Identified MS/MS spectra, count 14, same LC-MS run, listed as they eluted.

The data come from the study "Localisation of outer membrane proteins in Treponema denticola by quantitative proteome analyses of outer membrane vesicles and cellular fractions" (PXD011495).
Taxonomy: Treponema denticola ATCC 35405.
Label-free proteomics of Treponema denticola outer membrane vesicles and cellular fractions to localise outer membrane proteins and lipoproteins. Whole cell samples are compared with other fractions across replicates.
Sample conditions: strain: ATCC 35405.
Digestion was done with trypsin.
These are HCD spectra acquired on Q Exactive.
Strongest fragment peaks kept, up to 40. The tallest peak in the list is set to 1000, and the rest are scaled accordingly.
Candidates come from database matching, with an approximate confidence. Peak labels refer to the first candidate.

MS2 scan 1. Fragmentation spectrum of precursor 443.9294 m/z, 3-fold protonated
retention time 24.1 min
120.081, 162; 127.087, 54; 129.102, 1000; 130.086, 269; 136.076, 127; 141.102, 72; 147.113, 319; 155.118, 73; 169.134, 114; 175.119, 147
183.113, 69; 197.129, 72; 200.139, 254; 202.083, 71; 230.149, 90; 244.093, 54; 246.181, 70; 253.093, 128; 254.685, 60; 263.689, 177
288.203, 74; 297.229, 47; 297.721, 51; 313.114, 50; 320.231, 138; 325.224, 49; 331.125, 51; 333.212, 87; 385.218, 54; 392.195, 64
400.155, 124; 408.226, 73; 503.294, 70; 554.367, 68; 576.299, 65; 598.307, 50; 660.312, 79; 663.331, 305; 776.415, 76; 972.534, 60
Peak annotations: 129.102 [y1-H2O+], 147.113 [y1+], 663.331 [y6+], 130.086 [y1-NH3+], 230.149 [b2+], 333.212 [y3+], 776.415 [y7+], 246.181 [y2+], 554.367 [b5+], 576.299 [y5+], 972.534 [y9+], 331.125 [SNE internal], 313.114 [SNE-H2O internal], 325.224 [b6-H2O++]
Putative IDs:
1. TKKPVISNESVK | near certain
Error: +0.0 ppm | Share of listed intensity explained: 51% | Source protein: Uncharacterized protein (TDE_2680, Q73J95) | Protein's organism: Treponema denticola | Order not shown by the fragments: T1-K2, P4-V5, N8-E9

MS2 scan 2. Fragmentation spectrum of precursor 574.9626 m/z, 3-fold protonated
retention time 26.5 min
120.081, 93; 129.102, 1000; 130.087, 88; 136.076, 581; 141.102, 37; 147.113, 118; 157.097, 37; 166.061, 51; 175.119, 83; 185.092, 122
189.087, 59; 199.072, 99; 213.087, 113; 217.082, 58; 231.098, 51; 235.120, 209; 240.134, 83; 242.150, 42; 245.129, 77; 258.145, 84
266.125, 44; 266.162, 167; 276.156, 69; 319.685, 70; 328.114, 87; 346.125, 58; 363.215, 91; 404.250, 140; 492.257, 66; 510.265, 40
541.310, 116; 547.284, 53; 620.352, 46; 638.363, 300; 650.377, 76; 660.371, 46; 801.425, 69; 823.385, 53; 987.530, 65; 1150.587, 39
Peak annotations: 129.102 [y1-H2O+], 136.076 [Imm-Y], 638.363 [y5+], 404.250 [y3+], 147.113 [y1+], 541.310 [y4+], 363.215 [PHK internal], 130.087 [y1-NH3+], 328.114 [DTE-H2O internal], 258.145 [y2-H2O+], 319.685 [y5++], 801.425 [y6+], 276.156 [y2+], 492.257 [PHKE internal], 987.530 [y8+], 346.125 [DTE internal], 823.385 [b7+], 620.352 [y5-H2O+], 1150.587 [y9+]
Putative IDs:
1. VKDTEYSVYPHKEK | near certain
Error: +2.0 ppm | Share of listed intensity explained: 66% | Source protein: Protease II (ptrB, Q73KS7) | Protein's organism: Treponema denticola | Order not shown by the fragments: V1-E5

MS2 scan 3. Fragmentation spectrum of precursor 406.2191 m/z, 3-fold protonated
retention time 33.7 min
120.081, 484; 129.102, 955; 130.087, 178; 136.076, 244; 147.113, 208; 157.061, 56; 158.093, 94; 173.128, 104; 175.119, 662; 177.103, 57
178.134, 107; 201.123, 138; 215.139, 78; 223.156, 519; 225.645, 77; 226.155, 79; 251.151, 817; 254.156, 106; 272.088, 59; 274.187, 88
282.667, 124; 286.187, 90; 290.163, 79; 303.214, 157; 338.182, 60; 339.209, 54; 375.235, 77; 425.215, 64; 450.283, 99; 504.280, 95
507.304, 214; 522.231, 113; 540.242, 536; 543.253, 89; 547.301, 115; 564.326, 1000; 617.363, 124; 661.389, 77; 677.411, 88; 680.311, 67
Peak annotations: 564.326 [y5+], 251.151 [b2+], 175.119 [y1+], 540.242 [b5+], 223.156 [a2+], 120.081 [Imm-F], 507.304 [y4+], 303.214 [y2+], 201.123 [LS internal], 282.667 [y5++], 547.301 [y5-NH3+], 522.231 [b5-H2O+], 254.156 [y4++], 173.128 [LS-CO internal], 450.283 [y3+], 158.093 [y1-NH3+], 286.187 [y2-NH3+], 677.411 [y6+], 225.645 [y3++], 425.215 [b4+], 338.182 [b3+], 339.209 [y6++]
Putative IDs:
1. HLSSDIGGFKR | near certain
Error: -0.5 ppm | Share of listed intensity explained: 68% | Source protein: Transcriptional regulator, putative (TDE_2367, Q73K55) | Protein's organism: Treponema denticola | Order not shown by the fragments: H1-L2

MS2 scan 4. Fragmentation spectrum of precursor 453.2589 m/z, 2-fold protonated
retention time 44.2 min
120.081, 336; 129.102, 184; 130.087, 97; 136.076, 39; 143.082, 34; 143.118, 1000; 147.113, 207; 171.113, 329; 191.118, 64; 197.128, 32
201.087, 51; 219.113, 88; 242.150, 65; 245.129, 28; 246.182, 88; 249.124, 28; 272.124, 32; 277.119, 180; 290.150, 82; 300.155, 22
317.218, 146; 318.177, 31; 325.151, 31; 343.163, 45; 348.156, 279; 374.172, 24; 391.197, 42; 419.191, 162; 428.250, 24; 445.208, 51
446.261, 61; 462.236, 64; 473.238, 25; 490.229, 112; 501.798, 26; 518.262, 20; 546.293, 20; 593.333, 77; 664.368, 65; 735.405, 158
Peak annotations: 143.118 [a2+], 120.081 [Imm-F], 171.113 [b2+], 348.156 [AFE internal], 147.113 [y1+], 129.102 [y1-H2O+], 277.119 [FE internal], 419.191 [AAFE internal], 735.405 [y7+], 317.218 [y3+], 130.087 [y1-NH3+], 219.113 [AF internal], 246.182 [y2+], 290.150 [AAF internal], 593.333 [y5+], 664.368 [y6+], 242.150 [b3+], 191.118 [AF-CO internal], 446.261 [y4+], 201.087 [EA internal], 143.082 [AA internal], 249.124 [FE-CO internal], 428.250 [y4-H2O+], 300.155 [EAV internal]
Putative IDs:
1. AVAAFEAVK | near certain
Error: +1.6 ppm | Share of listed intensity explained: 86% | Source protein: EF-hand domain-containing protein (TDE_2178, Q73KN9) | Protein's organism: Treponema denticola | Order not shown by the fragments: A1-V2

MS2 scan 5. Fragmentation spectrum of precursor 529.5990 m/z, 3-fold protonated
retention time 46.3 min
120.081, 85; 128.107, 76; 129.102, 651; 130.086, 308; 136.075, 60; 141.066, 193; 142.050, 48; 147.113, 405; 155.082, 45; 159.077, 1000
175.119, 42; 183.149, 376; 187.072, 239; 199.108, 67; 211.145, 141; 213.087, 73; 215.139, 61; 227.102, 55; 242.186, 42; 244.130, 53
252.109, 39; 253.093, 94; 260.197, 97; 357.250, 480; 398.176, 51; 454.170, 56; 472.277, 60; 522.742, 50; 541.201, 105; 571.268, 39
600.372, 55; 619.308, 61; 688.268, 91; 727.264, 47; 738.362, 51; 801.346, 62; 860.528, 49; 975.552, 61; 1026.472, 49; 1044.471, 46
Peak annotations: 159.077 [a2+], 129.102 [y1-H2O+], 357.250 [y3+], 147.113 [y1+], 183.149 [PI-CO internal], 130.086 [y1-NH3+], 187.072 [b2+], 211.145 [PI internal], 260.197 [y2+], 253.093 [HD internal], 120.081 [Imm-F], 213.087 [DP internal], 975.552 [y8+], 472.277 [y4+], 454.170 [SNHD internal], 600.372 [y5+], 244.130 [KD internal], 860.528 [y7+], 727.264 [b7+], 242.186 [y2-H2O+], 252.109 [NH internal]
Putative IDs:
1. DASSNHDFLKDPIK | near certain
Error: +1.0 ppm | Share of listed intensity explained: 78% | Source protein: Cytosol non-specific dipeptidase (TDE_2228, Q73KJ0) | Protein's organism: Treponema denticola | Order not shown by the fragments: D1-A2, S3-H6, F8-L9

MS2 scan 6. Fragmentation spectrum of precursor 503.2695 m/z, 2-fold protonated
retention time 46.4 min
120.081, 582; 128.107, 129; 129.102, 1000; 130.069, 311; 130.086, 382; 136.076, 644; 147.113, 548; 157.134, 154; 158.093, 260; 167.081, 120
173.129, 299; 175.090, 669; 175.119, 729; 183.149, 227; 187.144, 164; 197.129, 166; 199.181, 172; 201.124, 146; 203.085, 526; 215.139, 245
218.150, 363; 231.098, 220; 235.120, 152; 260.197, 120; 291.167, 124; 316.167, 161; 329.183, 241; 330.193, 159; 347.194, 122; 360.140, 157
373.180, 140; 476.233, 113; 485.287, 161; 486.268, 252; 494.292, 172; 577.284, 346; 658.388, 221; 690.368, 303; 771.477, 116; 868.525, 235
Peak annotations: 129.102 [y1-H2O+], 175.090 [a2+], 147.113 [y1+], 203.085 [b2+], 130.086 [y1-NH3+], 218.150 [y2+], 577.284 [y5+], 690.368 [y6+], 329.183 [y3-H2O+], 316.167 [b3+], 360.140 [TEE internal], 201.124 [y2-NH3+], 347.194 [y3+], 476.233 [y4+]
Putative IDs:
1. MAILTEEAK | near certain
Error: +3.2 ppm | Share of listed intensity explained: 45% | Source protein: Methyl-accepting chemotaxis protein (TDE_0619, Q73Q25) | Protein's organism: Treponema denticola | Order not shown by the fragments: M1-A2

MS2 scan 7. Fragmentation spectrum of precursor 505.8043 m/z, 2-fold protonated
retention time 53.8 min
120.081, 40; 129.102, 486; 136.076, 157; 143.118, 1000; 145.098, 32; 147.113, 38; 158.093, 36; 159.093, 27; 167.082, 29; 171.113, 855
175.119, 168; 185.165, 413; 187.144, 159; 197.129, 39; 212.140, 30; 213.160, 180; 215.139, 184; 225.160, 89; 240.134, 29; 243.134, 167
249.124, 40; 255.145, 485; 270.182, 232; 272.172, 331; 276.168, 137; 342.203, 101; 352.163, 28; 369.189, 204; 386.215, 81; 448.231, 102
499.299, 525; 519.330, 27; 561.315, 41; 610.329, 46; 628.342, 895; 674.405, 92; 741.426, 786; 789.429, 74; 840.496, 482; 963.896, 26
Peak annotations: 143.118 [a2+], 628.342 [y5+], 171.113 [b2+], 741.426 [y6+], 499.299 [y4+], 255.145 [y2-NH3+], 840.496 [y7+], 185.165 [VI-CO internal], 272.172 [y2+], 270.182 [b3+], 369.189 [y3-NH3+], 215.139 [IE-CO internal], 213.160 [VI internal], 175.119 [y1+], 243.134 [IE internal], 342.203 [VIE internal], 386.215 [y3+], 610.329 [y5-H2O+], 158.093 [y1-NH3+]
Putative IDs:
1. AVVIEINPR | near certain
Error: +2.0 ppm | Share of listed intensity explained: 81% | Source protein: Cytidylate kinase (cmk, Q73KY7) | Protein's organism: Treponema denticola | Order not shown by the fragments: A1-V2

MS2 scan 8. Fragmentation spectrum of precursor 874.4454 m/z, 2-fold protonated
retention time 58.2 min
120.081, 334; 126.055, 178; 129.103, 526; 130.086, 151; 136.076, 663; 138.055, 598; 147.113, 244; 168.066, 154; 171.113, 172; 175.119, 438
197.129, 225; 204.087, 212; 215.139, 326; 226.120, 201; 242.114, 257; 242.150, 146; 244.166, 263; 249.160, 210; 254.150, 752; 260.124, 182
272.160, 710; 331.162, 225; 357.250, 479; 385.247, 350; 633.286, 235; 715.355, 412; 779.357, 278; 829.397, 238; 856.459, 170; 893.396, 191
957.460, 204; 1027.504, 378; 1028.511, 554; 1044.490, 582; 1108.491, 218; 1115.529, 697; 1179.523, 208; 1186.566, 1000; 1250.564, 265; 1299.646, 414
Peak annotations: 1186.566 [y11-CH4SO+], 254.150 [b3-H2O+], 272.160 [b3+], 1115.529 [y10-CH4SO+], 1044.490 [y9-CH4SO+], 357.250 [a4+], 175.119 [y1+], 1299.646 [y12-CH4SO+], 715.355 [y6-CH4SO+], 385.247 [b4+], 215.139 [b2+], 779.357 [y6+], 1250.564 [y11+], 244.166 [a3+], 829.397 [y7-CH4SO+], 197.129 [b2-H2O+], 1108.491 [y9+], 1179.523 [y10+], 957.460 [y8-CH4SO+], 893.396 [y7+]
Putative IDs:
1. LTGLIAASQNPM[Oxidation]C[Carbamidomethyl]SIR | near certain
Error: +0.3 ppm | Share of listed intensity explained: 59% | Source protein: Glycerol-3-phosphate dehydrogenase [NAD(P)+] (gpsA, P61748) | Protein's organism: Treponema denticola | Order not shown by the fragments: L1-T2, S8-Q9, P11-I15

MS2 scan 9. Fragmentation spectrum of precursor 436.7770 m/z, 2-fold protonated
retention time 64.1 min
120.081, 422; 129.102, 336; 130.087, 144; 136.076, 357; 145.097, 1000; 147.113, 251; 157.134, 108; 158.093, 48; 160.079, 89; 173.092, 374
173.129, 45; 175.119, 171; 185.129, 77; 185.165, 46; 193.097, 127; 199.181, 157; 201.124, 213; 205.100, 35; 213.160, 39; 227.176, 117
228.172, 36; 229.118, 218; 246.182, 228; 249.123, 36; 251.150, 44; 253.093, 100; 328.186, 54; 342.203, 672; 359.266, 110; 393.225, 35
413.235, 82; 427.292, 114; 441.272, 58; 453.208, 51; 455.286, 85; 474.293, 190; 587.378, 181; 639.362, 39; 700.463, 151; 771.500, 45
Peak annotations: 145.097 [a2+], 342.203 [LID internal], 173.092 [b2+], 129.102 [y1-H2O+], 147.113 [y1+], 246.182 [y2+], 229.118 [ID internal], 201.124 [ID-CO internal], 474.293 [y4+], 587.378 [y5+], 199.181 [LI-CO internal], 700.463 [y6+], 130.087 [y1-NH3+], 227.176 [LI internal], 359.266 [y3+], 157.134 [AL-CO internal], 455.286 [LIDI internal], 185.129 [AL internal], 441.272 [IDIV internal], 328.186 [DIV internal], 185.165 [IV-CO internal], 771.500 [y7+], 213.160 [IV internal], 228.172 [y2-H2O+]
Putative IDs:
1. TALIDIVK | near certain
Error: +1.8 ppm | Share of listed intensity explained: 73% | Source protein: Metallo-beta-lactamase family protein (TDE_1078, Q73NS4) | Protein's organism: Treponema denticola | Order not shown by the fragments: none

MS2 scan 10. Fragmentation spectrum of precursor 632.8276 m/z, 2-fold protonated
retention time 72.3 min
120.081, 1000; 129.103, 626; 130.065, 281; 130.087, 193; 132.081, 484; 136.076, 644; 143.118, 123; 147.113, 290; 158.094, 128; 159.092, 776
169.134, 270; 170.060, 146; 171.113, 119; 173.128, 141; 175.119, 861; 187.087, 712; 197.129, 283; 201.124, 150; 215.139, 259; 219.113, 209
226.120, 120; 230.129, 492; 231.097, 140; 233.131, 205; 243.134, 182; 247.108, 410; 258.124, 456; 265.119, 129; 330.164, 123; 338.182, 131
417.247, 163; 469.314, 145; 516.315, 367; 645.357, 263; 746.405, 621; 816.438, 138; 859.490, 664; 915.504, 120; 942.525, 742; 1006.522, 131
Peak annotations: 175.119 [y1+], 159.092 [Imm-W], 942.525 [y8-CH4SO+], 859.490 [y7+], 746.405 [y6+], 230.129 [a2+], 258.124 [b2+], 516.315 [y4+], 645.357 [y5+], 417.247 [y3+], 1006.522 [y8+], 158.094 [y1-NH3+], 330.164 [TEV internal]
Putative IDs:
1. AWM[Oxidation]LTEVIER selected as M+1 | very likely
Share of listed intensity explained: 43% | Order not shown by the fragments: A1-W2, I8-E9

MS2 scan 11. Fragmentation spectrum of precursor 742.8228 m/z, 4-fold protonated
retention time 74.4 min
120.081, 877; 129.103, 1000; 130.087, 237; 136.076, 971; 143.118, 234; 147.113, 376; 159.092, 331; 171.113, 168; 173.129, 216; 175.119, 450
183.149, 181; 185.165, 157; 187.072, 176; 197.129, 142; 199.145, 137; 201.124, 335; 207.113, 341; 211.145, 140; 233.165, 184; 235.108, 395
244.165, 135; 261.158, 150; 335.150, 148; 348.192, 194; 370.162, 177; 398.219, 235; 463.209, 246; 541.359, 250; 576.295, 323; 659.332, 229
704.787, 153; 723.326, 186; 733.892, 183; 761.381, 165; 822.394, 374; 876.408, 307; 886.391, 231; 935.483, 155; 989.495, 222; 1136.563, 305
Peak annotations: 136.076 [Imm-Y], 120.081 [Imm-F], 175.119 [y1+], 822.394 [y6-CH4SO+], 576.295 [y4+], 463.209 [y3+], 886.391 [y6+], 659.332 [y5-CH4SO+], 348.192 [FTV internal], 723.326 [y5+], 935.483 [y7-CH4SO+], 704.787 [b11-H2O++], 335.150 [y2+]
Putative IDs:
1. HYKDMQDMEFTVEEGELYM[Oxidation]LQC[Carbamidomethyl]R | very likely
Error: +2.5 ppm | Share of listed intensity explained: 40% | Source protein: Pyruvate, phosphate dikinase (ppdK, Q73MK7) | Protein's organism: Treponema denticola | Order not shown by the fragments: H1-L17

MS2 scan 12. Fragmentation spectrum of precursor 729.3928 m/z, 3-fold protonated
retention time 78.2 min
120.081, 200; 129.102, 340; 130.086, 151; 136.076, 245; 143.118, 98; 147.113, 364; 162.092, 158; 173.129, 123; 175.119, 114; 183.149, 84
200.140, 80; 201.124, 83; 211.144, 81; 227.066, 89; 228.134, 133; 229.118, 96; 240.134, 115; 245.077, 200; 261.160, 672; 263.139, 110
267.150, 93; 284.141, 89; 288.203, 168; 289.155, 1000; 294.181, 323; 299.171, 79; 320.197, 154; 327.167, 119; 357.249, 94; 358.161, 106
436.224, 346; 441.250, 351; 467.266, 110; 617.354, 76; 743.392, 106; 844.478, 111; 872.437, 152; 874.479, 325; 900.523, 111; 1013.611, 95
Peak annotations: 147.113 [y1+], 129.102 [y1-H2O+], 872.437 [b8+], 130.086 [y1-NH3+], 327.167 [b3-H2O+], 844.478 [y7+], 743.392 [b7+], 617.354 [y5+]
Putative IDs:
1. KTDIVADEVEELNIEDLIK | very likely
Error: +9.1 ppm | Share of listed intensity explained: 19% | Source protein: DNA gyrase subunit A (gyrA, Q73QZ8) | Protein's organism: Treponema denticola | Order not shown by the fragments: K1-D7, V9-L12, N13-I14, E15-I18

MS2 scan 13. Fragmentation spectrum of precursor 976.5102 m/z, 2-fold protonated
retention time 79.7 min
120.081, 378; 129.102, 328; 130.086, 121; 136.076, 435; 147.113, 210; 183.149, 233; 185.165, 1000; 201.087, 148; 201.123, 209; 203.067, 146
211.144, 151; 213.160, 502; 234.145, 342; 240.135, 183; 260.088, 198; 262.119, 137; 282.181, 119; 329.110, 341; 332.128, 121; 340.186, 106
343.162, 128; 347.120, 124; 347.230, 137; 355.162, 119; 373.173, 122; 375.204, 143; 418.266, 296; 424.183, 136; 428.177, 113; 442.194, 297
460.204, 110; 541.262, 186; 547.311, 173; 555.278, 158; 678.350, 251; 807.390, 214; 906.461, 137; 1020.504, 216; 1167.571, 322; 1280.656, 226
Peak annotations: 185.165 [a2+], 213.160 [b2+], 120.081 [Imm-F], 234.145 [y2+], 129.102 [y1-H2O+], 1167.571 [y10+], 418.266 [y4+], 678.350 [y6+], 1280.656 [y11+], 1020.504 [y9+], 807.390 [y7+], 147.113 [y1+], 201.123 [LS internal], 260.088 [SDG internal], 541.262 [b6-H2O+], 547.311 [y5+], 201.087 [EA internal], 203.067 [SD internal], 375.204 [LFN internal], 906.461 [y8+], 347.230 [y3+], 262.119 [FN internal], 343.162 [NVE internal], 347.120 [SDGS internal], 373.173 [LSDG internal], 130.086 [y1-NH3+], 332.128 [MEA internal], 282.181 [b3-H2O+]
Putative IDs:
1. VLSDGSILFNVEMEALSK | near certain
Error: +4.4 ppm | Share of listed intensity explained: 74% | Source protein: lipoate--protein ligase (TDE_1551, Q73MF7) | Protein's organism: Treponema denticola | Order not shown by the fragments: V1-L2, S3-I7

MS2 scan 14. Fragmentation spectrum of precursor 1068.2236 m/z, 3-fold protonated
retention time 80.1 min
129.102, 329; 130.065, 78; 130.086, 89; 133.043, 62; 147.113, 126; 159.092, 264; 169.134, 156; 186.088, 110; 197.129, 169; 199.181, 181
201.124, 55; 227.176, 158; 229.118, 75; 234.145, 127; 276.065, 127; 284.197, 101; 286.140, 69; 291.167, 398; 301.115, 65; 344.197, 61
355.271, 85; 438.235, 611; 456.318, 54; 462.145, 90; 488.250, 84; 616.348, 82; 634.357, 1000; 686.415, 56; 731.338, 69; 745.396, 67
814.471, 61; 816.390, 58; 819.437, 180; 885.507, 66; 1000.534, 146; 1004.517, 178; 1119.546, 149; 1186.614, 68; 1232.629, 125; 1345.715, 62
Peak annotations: 634.357 [y6+], 438.235 [y4+], 291.167 [y3+], 129.102 [y1-H2O+], 159.092 [Imm-W], 199.181 [LL-CO internal], 819.437 [y8+], 1004.517 [y10+], 197.129 [PV internal], 227.176 [LL internal], 169.134 [b3-H2O++], 1119.546 [y11+], 1000.534 [b9+], 234.145 [y2+], 276.065 [C[Carbamidomethyl]D internal], 147.113 [y1+], 1232.629 [y12+], 186.088 [GQ internal], 284.197 [LGL internal], 462.145 [DWC[Carbamidomethyl] internal], 130.086 [y1-NH3+], 355.271 [b3+], 488.250 [PVFGS internal], 616.348 [y6-H2O+], 229.118 [DL internal], 286.140 [DLG internal], 731.338 [b12++], 1186.614 [b10+], 745.396 [y7-NH3+], 885.507 [b8+], 301.115 [DGQ internal], 1345.715 [y13+], 133.043 [Imm-C(cam)], 814.471 [b7+], 344.197 [PVF internal], 816.390 [b14++], 686.415 [b6+], 201.124 [DL-CO internal], 456.318 [b4+]
Putative IDs:
1. KLLTTEQADWC[Carbamidomethyl]DLGLLILDGQGQPVFGSK | near certain
Error: +3.4 ppm | Share of listed intensity explained: 99% | Source protein: Protease complex-associated polypeptide (prcA, F7ITJ4) | Protein's organism: Treponema denticola | Order not shown by the fragments: K1-L3, T5-E6, C11-D12, L13-G14, G20-Q21, G22-Q23, P24-V25